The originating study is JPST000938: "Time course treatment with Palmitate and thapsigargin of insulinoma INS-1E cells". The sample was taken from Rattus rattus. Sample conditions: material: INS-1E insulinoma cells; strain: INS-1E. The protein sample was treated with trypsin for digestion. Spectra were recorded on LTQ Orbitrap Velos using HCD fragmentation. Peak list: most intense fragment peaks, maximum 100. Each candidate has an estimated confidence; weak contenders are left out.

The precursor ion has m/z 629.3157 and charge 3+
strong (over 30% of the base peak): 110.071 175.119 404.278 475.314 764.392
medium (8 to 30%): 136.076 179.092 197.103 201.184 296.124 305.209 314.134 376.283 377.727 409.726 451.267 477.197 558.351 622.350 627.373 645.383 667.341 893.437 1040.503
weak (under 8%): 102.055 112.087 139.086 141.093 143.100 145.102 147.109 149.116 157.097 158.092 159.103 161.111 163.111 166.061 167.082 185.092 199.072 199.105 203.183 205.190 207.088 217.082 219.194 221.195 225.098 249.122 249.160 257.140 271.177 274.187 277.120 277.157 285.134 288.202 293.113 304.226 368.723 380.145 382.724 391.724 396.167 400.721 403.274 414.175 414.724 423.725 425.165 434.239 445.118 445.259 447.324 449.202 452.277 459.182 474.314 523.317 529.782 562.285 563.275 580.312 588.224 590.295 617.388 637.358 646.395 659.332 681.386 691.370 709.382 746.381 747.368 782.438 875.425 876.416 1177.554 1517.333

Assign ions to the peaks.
{"175.119": "y1", "288.202": "y2", "451.267": "y3", "580.312": "y4", "667.341": "y5", "764.392": "y6", "893.437": "y7", "1040.503": "y8", "1177.554": "y9", "404.278": "b1", "475.314": "b2", "622.350": "b3", "709.382": "b4", "423.725": "b5 2+", "158.092": "y1-NH3", "271.177": "y2-NH3", "434.239": "y3-NH3", "562.285": "y4-H2O", "563.275": "y4-NH3", "746.381": "y6-H2O", "747.368": "y6-NH3", "875.425": "y7-H2O", "876.416": "y7-NH3", "558.351": "b3-CH4SO", "645.383": "b4-CH4SO", "691.370": "b4-H2O", "782.438": "b5-CH4SO", "414.724": "b5-H2O 2+", "376.283": "a1", "447.324": "a2", "681.386": "a4", "157.097": "int. PS-CO", "167.082": "int. PS-H2O", "185.092": "int. PS", "197.103": "int. SH-CO", "199.072": "int. SE-H2O", "207.088": "int. SH-H2O", "217.082": "int. SE", "225.098": "int. SH", "249.122": "int. FE-CO", "249.160": "int. YI-CO", "257.140": "int. HF-CO", "277.120": "int. FE", "277.157": "int. YI", "285.134": "int. HF", "293.113": "int. EY", "296.124": "int. EPS-H2O", "314.134": "int. EPS", "380.145": "int. SEY", "396.167": "int. HFE-H2O", "414.175": "int. HFE", "477.197": "int. PSEY", "102.055": "E immonium", "110.071": "H immonium", "112.087": "R-NH3 immonium", "136.076": "Y immonium", "305.209": "intact tag", "452.277": "y3 isotope", "646.395": "b4-CH4SO isotope"}

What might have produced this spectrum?
(itraq8)-VAM(ox)SHFEPSEYIR
Match probability: 0.99
Other possibilities: -

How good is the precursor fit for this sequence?
Compared with the calculated m/z (629.3188), the error amounts to -5.0 ppm.

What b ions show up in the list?
b1, b2, b3, b4 and b5.

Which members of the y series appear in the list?
y1, y2, y3, y4, y5, y6, y7, y8 and y9.